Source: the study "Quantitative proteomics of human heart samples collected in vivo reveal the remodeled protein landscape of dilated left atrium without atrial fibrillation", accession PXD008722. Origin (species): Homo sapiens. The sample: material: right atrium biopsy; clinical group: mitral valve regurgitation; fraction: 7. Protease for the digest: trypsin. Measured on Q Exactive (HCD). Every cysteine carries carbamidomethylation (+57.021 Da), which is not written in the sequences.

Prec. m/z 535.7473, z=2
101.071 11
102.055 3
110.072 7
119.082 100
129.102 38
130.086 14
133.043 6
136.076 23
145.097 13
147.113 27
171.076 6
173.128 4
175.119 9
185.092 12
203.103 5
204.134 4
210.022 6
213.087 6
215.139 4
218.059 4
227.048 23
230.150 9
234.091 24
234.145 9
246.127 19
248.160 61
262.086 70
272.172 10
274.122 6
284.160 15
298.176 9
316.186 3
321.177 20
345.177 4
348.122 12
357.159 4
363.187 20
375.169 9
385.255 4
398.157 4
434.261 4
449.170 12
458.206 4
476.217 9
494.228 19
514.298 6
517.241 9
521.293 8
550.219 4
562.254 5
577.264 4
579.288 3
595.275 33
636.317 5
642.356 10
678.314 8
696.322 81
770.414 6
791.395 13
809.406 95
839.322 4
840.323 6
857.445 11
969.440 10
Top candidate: TCLTTMDTK
Assignment confidence: 99%
Modified residues: only the fixed ones
Molecular formula: C42H75N11O17S2
Bonds covered: 8 of 8
Source protein: Myosin light chain kinase 3 (MYLK3, Q32MK0)
Position in protein: 20-28
Taxon: Homo sapiens
Stretches of unproven order: none
Interpreted peaks: 129.102 [y(1)-H2O], 130.086 [y(1)-NH3], 133.043 [imm(C(cam))], 147.113 [y(1)], 185.092 [int. TT-H2O], 203.103 [int. TT], 215.139 [int. LT], 230.150 [y(2)-H2O], 234.091 [a(2)], 246.127 [int. CL-CO], 248.160 [y(2)], 262.086 [b(2)], 274.122 [int. CL], 298.176 [int. LTT-H2O], 316.186 [int. LTT], 345.177 [y(3)-H2O], 348.122 [int. TMD], 357.159 [b(3)-H2O], 363.187 [y(3)], 375.169 [b(3)], 449.170 [int. TTMD], 458.206 [b(4)-H2O], 476.217 [b(4)], 494.228 [y(4)], 577.264 [b(5)], 595.275 [y(5)], 678.314 [y(6)-H2O], 696.322 [y(6)], 791.395 [y(7)-H2O], 809.406 [y(7)], 969.440 [y(8)]